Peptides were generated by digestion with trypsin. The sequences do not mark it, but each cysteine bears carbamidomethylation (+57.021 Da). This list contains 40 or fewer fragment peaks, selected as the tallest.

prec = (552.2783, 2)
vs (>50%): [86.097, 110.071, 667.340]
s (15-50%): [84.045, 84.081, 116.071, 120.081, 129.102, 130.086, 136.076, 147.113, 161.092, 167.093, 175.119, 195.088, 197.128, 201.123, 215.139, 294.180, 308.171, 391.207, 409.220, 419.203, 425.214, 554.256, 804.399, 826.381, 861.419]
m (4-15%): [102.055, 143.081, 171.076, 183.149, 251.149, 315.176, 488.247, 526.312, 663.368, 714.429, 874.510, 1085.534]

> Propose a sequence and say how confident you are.
ELGHLESYR
Chance of being right: 99%
Alternative assignments: none in contention

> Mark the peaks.
84.045 imm. E-H2O; 86.097 imm. L/I; 102.055 a1; 110.071 imm. H; 136.076 imm. Y; 167.093 internal GH-CO; 175.119 y1; 195.088 internal GH; 215.139 a2; 251.149 internal HL; 308.171 internal LGH; 419.203 b4-H2O; 425.214 y3; 554.256 y4; 667.340 y5; 804.399 y6; 861.419 y7

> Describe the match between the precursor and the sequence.
Calculation gives m/z 552.2776, hence an error of +1.2 ppm.

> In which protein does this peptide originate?
Putative endophilin B1 (A0A3Q0KS21), residues 162 to 170.

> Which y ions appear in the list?
y1, y3, y4, y5, y6 and y7.